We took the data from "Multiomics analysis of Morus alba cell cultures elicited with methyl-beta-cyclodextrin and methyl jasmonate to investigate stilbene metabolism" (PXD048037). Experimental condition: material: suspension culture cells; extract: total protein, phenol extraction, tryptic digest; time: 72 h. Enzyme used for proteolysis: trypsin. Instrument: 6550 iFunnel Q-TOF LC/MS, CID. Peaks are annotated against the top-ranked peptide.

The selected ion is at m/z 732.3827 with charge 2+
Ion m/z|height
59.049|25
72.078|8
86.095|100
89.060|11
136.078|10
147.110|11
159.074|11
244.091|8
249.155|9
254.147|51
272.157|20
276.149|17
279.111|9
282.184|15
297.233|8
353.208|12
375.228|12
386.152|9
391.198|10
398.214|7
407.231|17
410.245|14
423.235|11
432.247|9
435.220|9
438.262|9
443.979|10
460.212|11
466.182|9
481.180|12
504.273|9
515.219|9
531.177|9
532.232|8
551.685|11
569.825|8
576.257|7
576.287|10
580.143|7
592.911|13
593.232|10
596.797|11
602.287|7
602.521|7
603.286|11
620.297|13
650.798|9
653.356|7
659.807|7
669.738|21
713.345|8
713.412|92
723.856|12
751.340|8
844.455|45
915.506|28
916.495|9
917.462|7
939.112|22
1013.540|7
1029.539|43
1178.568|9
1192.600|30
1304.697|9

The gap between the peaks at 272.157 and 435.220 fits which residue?
The spacing of 163.063 matches tyrosine (Y), whose residue mass is 163.063.

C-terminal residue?
The residue is lysine (K).

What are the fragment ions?
86.10 [imm L/I]; 713.41 [y7]; 254.15 [b3-H2O]; 844.46 [y8]; 1029.54 [y10]; 1192.60 [y11]; 915.51 [y9]; 272.16 [b3]; 276.15 [y2]; 620.30 [b6]; 723.86 [precursor-NH3^2+]; 375.23 [y3]; 147.11 [y1]; 603.29 [b6-NH3]; 159.07 [b2]; 596.80 [y11^2+]; 136.08 [imm Y]; 391.20 [int. IYN]; 432.25 [y4]; 435.22 [b4]; 72.08 [imm V]; 532.23 [b5-NH3]; 751.34 [b7]; 602.29 [b6-H2O]; 653.36 [y12^2+]

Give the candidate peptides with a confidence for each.
* ASIYNAMPLAGVEK: 99%

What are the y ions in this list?
y1, y2, y3, y4, y7, y8, y9, y10, y11 and y12.

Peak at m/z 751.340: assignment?
The ion observed at m/z 751.340 is b7. It represents the first 7 residues (ASIYNAM), charge 1+.

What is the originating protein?
Phosphoserine aminotransferase (L484_026578, W9SMR2, Morus notabilis), residues 396 to 409.

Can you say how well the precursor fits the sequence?
Computed m/z 732.3818, giving +1.3 ppm error.